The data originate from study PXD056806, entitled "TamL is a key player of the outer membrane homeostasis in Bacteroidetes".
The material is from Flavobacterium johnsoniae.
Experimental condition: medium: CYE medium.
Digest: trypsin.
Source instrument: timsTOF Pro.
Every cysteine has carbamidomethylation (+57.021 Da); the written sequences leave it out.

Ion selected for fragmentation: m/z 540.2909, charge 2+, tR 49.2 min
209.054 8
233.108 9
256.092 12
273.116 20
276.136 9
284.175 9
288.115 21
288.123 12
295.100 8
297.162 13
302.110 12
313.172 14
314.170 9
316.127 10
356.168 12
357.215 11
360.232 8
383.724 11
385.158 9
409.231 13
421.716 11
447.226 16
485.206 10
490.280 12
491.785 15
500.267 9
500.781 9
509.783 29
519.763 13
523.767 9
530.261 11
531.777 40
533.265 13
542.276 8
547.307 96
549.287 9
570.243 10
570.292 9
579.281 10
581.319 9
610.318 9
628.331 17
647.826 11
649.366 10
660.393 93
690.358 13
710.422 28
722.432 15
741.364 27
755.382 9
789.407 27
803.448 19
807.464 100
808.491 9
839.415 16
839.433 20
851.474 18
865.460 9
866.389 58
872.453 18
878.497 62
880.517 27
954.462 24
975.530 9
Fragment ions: y4 (490.28) | y5 (547.31) | y6 (660.39) | y7 (807.46) | y8 (878.50) | b3 (273.12) | b5 (533.27) | b3-NH3 (256.09) | parent-NH3^2 (531.78)
Peptide matches:
#1 NSAFLGTEIK (50%)
#2 NSAFLGTELK (50%)
Neutral mass: 1078.567 Da